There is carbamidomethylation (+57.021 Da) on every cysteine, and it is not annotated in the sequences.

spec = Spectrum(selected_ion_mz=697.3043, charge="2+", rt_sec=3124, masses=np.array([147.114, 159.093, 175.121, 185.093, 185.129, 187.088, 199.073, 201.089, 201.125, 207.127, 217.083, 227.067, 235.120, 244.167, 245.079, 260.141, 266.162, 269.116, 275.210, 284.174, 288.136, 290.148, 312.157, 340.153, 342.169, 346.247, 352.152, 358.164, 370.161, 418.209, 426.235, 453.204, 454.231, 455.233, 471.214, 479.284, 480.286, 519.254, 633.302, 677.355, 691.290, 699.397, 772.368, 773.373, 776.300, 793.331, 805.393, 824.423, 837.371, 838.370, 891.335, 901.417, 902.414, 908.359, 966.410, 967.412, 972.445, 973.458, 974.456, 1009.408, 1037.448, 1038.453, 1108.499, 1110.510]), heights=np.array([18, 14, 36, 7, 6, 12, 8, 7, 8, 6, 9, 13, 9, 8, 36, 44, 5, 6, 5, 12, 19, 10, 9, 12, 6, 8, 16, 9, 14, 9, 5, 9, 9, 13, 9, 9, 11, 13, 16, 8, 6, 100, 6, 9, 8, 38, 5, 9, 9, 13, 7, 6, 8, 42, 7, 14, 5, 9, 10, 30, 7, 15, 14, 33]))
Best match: EDLAEFM[+15.9949]EEHK
Confidence in the match: very likely, 90%
Modified residues: oxidation on M7
Formula: C59H88N14O23S
Calculated mass: 1392.5867 Da
Error: +5.2 ppm
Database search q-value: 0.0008
Neutral mass: 1392.594 Da
Residues whose order the peaks leave open: E1-D2, A4-E9
Interpreted peaks:
147.114: y1
217.083: a2
227.067: b2-H2O
245.079: b2
266.162: y2-H2O
284.174: y2
340.153: b3-H2O
358.164: b3
972.445: y8-CH4SO

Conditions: Organism: Bombyx mori. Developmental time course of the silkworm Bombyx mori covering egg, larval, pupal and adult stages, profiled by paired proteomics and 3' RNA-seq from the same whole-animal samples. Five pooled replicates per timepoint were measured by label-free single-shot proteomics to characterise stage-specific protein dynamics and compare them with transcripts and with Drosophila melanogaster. Recorded for this sample: material: whole animal; time: egg, freshly laid (white); stage: egg. Protease for the digest: trypsin. Instrument and fragmentation method: Orbitrap Exploris 480, HCD.